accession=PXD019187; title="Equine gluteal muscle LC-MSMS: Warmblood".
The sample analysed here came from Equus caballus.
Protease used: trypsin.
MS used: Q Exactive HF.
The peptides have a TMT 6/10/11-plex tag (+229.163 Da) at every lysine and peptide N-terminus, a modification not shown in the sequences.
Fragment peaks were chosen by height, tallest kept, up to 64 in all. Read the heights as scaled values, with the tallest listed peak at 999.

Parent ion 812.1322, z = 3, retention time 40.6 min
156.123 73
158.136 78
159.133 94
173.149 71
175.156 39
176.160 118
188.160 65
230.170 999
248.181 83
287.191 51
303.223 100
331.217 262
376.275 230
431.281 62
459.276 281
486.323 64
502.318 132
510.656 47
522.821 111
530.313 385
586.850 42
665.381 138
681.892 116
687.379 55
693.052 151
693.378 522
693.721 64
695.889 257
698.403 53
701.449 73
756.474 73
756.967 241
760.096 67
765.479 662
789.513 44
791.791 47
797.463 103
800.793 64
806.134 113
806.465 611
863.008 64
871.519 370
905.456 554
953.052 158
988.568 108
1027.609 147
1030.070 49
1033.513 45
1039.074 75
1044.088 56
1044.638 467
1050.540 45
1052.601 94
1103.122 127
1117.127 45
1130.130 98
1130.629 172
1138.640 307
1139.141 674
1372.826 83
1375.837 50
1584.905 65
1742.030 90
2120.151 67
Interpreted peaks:
- y1+, 376.275
- y5+, 789.513
- y8+, 1044.638
- y8++, 522.821
- y9++, 701.449
- y10++, 765.479
- y12+, 1742.030
- y12++, 871.519
- y13++, 953.052
- y14++, 988.568
- y15++, 1052.601
- b1+, 331.217
- b2+, 459.276
- b3+, 530.313
- b4+, 693.378
- b6+, 905.456
- b7+, 1033.513
- b8++, 695.889
- b15++, 1030.070
- y8-NH3+, 1027.609
- y10-H2O++, 756.474
- y10-NH3++, 756.967
- y12-NH3++, 863.008
- y15-NH3++, 1044.088
- b8-NH3++, 687.379
- a1+, 303.223
- a2+, 431.281
- a3+, 502.318
- a4+, 665.381
- precursor-H2O+++, 806.134
- precursor-NH3+++, 806.465
- internal QK, 486.323
- internal PDQK, 698.403
- cleaved tag, 230.170
Possible identities:
1. TQAYPDQKPGTSGLRK: 99%
Elemental formula: C99[13C]12H183N26[15N]3O31; Calculated monoisotopic mass: 2433.3948 Da; Precursor mass error: -8.2 ppm; Cleavages seen: 9 of 15; From protein: Phosphoglucomutase-1 (PGM1, F6X8Q2); Species: Equus caballus; Neutral mass: 2433.375 Da; Residues the ladder does not order: P5-D6, P9-T11, S12-R15